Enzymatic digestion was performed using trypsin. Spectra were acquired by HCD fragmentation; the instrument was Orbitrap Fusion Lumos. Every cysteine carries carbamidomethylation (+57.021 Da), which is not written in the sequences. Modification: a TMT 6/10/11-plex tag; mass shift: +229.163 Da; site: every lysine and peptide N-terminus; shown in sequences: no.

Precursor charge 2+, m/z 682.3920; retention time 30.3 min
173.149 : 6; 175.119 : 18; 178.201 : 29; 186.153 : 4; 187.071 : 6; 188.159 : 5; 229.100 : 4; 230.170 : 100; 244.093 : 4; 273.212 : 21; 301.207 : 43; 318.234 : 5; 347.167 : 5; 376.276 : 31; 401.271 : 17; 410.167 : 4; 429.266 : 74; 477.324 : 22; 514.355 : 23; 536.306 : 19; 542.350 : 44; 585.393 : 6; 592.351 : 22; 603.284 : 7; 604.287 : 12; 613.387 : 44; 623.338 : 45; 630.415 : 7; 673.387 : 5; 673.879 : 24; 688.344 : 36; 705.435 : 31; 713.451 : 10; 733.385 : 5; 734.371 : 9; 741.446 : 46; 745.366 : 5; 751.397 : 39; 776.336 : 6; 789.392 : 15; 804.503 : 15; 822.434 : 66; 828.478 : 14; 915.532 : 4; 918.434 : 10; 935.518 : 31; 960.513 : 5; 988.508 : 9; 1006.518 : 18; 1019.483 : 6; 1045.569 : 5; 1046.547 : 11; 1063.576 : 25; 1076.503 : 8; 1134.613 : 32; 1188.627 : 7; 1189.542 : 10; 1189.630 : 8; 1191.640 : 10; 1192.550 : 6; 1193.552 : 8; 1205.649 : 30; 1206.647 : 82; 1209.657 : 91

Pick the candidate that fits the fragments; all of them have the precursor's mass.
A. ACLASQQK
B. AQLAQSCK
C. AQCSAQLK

B, that is, AQLAQSCK. Matched fragment ions of the b and y series: 4 for A, 14 for B and 6 for C.

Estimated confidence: near certain, 99%
Peak annotations: {"230.170": "whole tag", "273.212": "a1", "301.207": "b1", "376.276": "y1", "401.271": "a2", "429.266": "b2", "514.355": "a3", "536.306": "y2", "542.350": "b3", "585.393": "a4", "613.387": "b4", "623.338": "y3", "673.387": "p-H2O++", "673.879": "p-NH3++", "713.451": "a5", "733.385": "y4-H2O", "734.371": "y4-NH3", "741.446": "b5", "751.397": "y4", "822.434": "y5", "828.478": "b6", "935.518": "y6", "960.513": "a7", "988.508": "b7", "1045.569": "y7-H2O", "1046.547": "y7-NH3", "1063.576": "y7"}